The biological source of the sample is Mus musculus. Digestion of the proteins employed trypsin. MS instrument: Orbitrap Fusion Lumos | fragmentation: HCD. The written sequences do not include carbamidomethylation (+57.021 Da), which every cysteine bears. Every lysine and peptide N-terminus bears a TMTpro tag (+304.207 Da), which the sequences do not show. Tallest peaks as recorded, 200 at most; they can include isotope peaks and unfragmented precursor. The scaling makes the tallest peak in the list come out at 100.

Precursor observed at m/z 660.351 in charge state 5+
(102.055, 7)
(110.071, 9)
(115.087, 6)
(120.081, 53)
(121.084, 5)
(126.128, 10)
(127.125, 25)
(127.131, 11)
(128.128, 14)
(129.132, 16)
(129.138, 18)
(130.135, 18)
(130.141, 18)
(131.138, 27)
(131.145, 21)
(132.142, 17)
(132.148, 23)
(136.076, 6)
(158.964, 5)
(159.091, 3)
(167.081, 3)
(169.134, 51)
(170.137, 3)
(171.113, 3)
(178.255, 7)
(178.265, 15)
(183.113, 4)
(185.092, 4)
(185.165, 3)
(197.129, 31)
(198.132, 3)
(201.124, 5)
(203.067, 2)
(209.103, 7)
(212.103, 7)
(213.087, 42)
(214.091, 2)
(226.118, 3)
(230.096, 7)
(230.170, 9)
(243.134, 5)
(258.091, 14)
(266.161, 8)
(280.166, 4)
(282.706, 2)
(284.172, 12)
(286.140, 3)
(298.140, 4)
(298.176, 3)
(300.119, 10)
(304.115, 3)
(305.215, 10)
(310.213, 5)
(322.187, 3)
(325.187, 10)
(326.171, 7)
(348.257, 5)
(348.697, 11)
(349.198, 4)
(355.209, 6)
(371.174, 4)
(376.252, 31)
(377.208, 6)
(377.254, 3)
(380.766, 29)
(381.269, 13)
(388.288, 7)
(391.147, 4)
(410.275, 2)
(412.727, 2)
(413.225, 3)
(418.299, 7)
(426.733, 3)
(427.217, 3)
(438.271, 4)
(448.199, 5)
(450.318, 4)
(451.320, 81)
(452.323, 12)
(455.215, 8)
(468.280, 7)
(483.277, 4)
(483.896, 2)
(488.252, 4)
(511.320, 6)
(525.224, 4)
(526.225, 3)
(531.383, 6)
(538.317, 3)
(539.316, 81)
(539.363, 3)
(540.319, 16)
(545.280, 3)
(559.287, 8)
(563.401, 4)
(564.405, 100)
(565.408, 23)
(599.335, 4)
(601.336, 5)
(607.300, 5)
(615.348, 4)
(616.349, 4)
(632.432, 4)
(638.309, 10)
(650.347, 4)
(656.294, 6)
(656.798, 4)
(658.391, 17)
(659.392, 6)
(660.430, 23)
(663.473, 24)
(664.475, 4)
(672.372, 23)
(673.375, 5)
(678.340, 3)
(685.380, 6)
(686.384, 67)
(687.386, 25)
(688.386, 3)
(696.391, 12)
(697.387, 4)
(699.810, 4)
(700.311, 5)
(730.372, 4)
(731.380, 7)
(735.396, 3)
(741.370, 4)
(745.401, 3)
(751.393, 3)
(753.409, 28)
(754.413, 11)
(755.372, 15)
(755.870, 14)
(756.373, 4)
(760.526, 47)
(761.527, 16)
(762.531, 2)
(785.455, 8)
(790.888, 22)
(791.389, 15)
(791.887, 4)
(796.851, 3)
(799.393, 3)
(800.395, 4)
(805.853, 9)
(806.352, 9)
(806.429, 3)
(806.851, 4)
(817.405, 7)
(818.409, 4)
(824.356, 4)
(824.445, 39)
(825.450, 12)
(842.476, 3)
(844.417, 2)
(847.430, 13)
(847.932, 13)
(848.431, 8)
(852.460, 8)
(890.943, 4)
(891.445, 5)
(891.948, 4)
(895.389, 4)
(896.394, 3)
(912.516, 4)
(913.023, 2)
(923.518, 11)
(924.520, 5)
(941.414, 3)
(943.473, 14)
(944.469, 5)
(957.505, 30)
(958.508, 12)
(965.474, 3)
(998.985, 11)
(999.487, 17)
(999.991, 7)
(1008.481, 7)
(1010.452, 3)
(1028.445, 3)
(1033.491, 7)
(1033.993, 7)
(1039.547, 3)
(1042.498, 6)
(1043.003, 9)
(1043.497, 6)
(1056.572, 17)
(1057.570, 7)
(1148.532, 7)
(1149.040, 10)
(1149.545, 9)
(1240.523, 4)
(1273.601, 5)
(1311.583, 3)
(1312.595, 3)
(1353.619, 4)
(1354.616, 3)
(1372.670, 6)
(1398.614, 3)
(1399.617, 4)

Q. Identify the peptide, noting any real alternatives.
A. AYFPCIGCVHAISTDSPDLEPVLK
Confidence: high

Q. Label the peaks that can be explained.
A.
m/z 564.405: y2
m/z 539.316: b2
m/z 451.320: y1
m/z 686.384: b3
m/z 120.081: imm(F)
m/z 169.134: internal-PV-CO
m/z 760.526: y4
m/z 213.087: internal-PD
m/z 376.252: b1
m/z 197.129: internal-PV
m/z 380.766: y4^2
m/z 131.138: reporter
m/z 687.386: b3 13C
m/z 127.125: reporter
m/z 663.473: y3
m/z 565.408: y2 13C
m/z 132.148: reporter
m/z 790.888: b11^2
m/z 131.145: reporter
m/z 129.138: reporter
m/z 130.141: reporter
m/z 130.135: reporter
m/z 658.391: a3
m/z 999.487: b15^2 13C
m/z 132.142: reporter
m/z 540.319: b2 13C
m/z 761.527: y4 13C
m/z 129.132: reporter
m/z 755.372: b10^2
m/z 791.389: b11^2 13C
m/z 258.091: internal-PC
m/z 943.473: b5
m/z 755.870: b10^2 13C
m/z 128.128: reporter
m/z 847.932: b12^2 13C
m/z 847.430: b12^2
m/z 381.269: y4^2 13C
m/z 452.323: y1 13C
m/z 127.131: reporter
m/z 998.985: b15^2
m/z 300.119: internal-DSP
m/z 1149.040: b18^2 13C
m/z 305.215: intact tag
m/z 126.128: reporter
m/z 1149.545: b18^2 13C2
m/z 1043.003: b16^2 13C
m/z 110.071: imm(H)
m/z 455.215: internal-PDLE
m/z 848.431: b12^2 13C2
m/z 102.055: imm(E)
m/z 326.171: internal-PDL
m/z 1148.532: b18^2
m/z 1033.491: b16-H2O^2
m/z 230.096: internal-PC-CO
m/z 999.991: b15^2 13C2
m/z 209.103: internal-HA
m/z 1033.993: b16-H2O^2 13C
m/z 136.076: imm(Y)
m/z 511.320: a2
m/z 1042.498: b16^2
m/z 1372.670: b9
m/z 1043.497: b16^2 13C2
m/z 659.392: a3 13C
m/z 348.257: a1
m/z 310.213: internal-PVL
m/z 121.084: imm(F) 13C
m/z 243.134: internal-LE
m/z 891.445: b13^2 13C
m/z 1273.601: b8
m/z 201.124: internal-IS
m/z 944.469: b5 13C
m/z 371.174: internal-PCI
m/z 185.092: internal-SP
m/z 664.475: y3 13C
m/z 756.373: b10^2 13C2
m/z 391.147: internal-STDS
m/z 890.943: b13^2
m/z 891.948: b13^2 13C2
m/z 183.113: internal-IS-H2O
m/z 791.887: b11^2 13C2
m/z 322.187: internal-HAI
m/z 167.081: internal-SP-H2O
m/z 171.113: internal-IG
m/z 198.132: internal-PV 13C
m/z 170.137: internal-PV-CO 13C
m/z 304.115: internal-STD
m/z 688.386: b3 13C2
m/z 377.254: b1 13C
m/z 214.091: internal-PD 13C
m/z 282.706: y2^2
m/z 762.531: y4 13C2
m/z 203.067: internal-DS

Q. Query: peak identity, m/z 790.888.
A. That peak, m/z 790.888, is b11^2: the first 11 residues (AYFPCIGCVHA), charge 2+.

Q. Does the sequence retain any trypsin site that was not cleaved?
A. None.

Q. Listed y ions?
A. y1, y2, y3 and y4.

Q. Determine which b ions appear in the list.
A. b1, b2, b3, b5, b8, b9, b10, b11, b12, b13, b15, b16 and b18.